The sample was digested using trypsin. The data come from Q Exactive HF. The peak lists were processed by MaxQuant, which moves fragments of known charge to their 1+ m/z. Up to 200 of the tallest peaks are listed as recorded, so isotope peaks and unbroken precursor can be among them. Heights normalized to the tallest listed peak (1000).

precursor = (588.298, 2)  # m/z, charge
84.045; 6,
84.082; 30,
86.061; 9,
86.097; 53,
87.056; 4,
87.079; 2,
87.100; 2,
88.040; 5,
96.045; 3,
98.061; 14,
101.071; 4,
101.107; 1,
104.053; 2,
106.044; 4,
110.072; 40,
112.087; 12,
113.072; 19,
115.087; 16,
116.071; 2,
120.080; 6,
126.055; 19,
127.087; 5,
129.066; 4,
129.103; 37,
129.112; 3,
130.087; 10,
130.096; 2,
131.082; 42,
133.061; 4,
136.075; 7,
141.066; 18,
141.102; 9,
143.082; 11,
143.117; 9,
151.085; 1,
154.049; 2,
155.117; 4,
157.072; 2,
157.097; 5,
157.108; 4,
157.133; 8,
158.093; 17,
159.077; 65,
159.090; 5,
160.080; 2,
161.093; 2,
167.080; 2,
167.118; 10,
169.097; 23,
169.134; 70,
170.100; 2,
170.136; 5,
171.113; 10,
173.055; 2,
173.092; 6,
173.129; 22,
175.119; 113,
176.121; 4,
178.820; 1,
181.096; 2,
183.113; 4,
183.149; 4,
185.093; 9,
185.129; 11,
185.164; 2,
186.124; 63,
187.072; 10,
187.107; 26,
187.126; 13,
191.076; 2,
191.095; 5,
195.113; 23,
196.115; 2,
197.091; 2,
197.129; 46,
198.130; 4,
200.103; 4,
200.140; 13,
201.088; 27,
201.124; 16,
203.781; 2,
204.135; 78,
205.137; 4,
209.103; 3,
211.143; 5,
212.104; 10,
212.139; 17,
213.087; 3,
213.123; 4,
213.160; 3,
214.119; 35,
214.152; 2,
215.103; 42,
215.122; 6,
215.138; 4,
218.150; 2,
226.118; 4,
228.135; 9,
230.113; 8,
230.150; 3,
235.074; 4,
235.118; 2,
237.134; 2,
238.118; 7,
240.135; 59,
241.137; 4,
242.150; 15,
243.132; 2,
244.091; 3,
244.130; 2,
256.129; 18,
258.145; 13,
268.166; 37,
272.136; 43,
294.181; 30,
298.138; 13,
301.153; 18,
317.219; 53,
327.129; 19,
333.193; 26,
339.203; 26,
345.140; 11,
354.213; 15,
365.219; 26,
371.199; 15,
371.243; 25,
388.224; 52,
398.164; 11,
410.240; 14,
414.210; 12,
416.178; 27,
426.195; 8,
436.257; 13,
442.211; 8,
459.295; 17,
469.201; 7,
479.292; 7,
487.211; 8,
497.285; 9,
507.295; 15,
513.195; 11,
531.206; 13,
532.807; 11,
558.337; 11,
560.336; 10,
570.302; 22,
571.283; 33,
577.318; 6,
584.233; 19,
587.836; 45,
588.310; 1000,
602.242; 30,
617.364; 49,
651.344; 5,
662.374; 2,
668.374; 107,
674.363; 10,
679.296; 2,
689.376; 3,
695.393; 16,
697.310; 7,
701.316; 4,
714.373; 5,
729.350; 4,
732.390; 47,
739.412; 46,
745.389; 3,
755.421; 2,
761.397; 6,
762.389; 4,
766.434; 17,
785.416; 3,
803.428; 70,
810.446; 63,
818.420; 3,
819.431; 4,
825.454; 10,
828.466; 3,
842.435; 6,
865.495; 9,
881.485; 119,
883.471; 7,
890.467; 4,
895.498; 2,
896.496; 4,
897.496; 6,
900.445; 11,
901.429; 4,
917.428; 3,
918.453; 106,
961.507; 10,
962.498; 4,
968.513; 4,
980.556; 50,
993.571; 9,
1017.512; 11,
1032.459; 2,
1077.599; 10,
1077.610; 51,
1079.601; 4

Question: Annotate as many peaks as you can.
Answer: y2 +GK 204.135, y3 +I 317.219, y5 +AA 459.295, y6 +T 560.336, y7 +G 617.364, y8 +D 732.390, y9 +A 803.428, y10 +D 918.453, b2 +GT 159.077, b3 +V 258.145, y1-18 129.103, y1-17 130.087, y2-18 186.124, y2-17 187.107, y8-18 714.373, y9-18 785.416, y10-18 900.445, y10-17 901.429, b2-18 141.066, b3-18 240.135, b5-18 426.195, a2 131.082, a3 230.150, internal GTA-18 212.104, internal TAA-18 226.118, internal GTA 230.113, internal AIG 242.150, internal TAA 244.130, internal GTAA 301.153, internal ADGT 345.140, K-17 immonium 84.082, L/I immonium 86.097, D immonium 88.040, K immonium 101.107, L/I immonium M+1 87.100, b2 M+1 160.080, y2-18 M+1 187.126, y2 M+1 205.137, b3-18 M+1 241.137

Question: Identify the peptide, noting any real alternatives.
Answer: GTVDADGTAAIGK
How sure: 0.99

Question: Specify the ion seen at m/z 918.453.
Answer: The ion y10 accounts for m/z 918.453: the last 10 residues (DADGTAAIGK), charge 1+.

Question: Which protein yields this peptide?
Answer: Acetyltransferase (SRIMR7_33955, A0ABY3ZAI7), residues 72 to 84.

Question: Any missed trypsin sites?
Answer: No missed cleavages.

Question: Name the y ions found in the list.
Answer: y2, y3, y5, y6, y7, y8, y9 and y10.